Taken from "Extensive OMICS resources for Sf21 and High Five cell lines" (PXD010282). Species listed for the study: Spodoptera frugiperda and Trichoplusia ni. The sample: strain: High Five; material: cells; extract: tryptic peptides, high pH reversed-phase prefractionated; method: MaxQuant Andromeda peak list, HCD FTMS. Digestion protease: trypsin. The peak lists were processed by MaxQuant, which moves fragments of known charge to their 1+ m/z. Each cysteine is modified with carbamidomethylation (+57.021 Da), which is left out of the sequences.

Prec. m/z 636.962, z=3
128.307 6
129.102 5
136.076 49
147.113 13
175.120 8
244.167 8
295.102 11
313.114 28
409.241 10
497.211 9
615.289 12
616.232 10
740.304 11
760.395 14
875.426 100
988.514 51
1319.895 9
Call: QSNANENYIDAYHEIK
Est. probability: 90%
Other possibilities: -
PTMs: none
Elemental formula: C82H121N23O30
Monoisotopic mass: 1907.8650 Da
Residues whose order the peaks leave open: Q1-Y8, A11-I15
Identified fragments: [(875.426, "y7+"), (988.514, "y8+"), (136.076, "imm. Y"), (313.114, "b3-NH3+"), (760.395, "y6+"), (147.113, "y1+"), (740.304, "b7-H2O+"), (497.211, "b5-H2O+"), (129.102, "y1-H2O+")]